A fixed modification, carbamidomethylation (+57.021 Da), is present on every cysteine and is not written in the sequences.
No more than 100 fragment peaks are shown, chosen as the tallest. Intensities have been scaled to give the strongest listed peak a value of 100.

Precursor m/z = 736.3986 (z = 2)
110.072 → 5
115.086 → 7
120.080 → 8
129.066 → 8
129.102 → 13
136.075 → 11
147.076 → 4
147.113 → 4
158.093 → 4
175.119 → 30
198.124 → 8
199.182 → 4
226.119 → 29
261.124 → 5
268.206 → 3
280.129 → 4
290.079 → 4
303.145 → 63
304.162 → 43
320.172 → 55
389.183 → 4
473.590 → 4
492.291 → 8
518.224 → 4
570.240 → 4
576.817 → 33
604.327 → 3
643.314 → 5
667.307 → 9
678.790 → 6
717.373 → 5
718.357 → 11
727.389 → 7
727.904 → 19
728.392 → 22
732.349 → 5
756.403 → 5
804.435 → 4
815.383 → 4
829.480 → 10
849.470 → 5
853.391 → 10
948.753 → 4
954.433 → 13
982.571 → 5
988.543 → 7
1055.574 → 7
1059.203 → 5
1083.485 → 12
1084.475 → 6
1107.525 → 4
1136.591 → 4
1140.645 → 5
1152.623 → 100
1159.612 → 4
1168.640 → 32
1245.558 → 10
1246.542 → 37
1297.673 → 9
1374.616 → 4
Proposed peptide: YRPPELLLGEER 99%
Modifications: none; Calculated mass: 1470.7831 Da; Matched intensity: 55%; Bonds covered: 7 of 11; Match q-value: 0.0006
Identified fragments:
* 175.119 = y1
* 304.162 = y2
* 829.480 = y7
* 1055.574 = y9
* 1152.623 = y10
* 576.817 = y10²⁺
* 320.172 = b2
* 643.314 = b5
* 756.403 = b6
* 982.571 = b8
* 1168.640 = b10
* 1297.673 = b11
* 158.093 = y1-NH3
* 303.145 = b2-NH3
* 1140.645 = a10
* 727.389 = p-H2O²⁺
* 136.075 = immonium Y

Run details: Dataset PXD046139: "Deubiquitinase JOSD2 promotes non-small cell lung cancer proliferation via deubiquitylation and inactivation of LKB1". Taxon: Homo sapiens. Digested with trypsin. Fragmentation by HCD; spectra measured on Q Exactive Plus.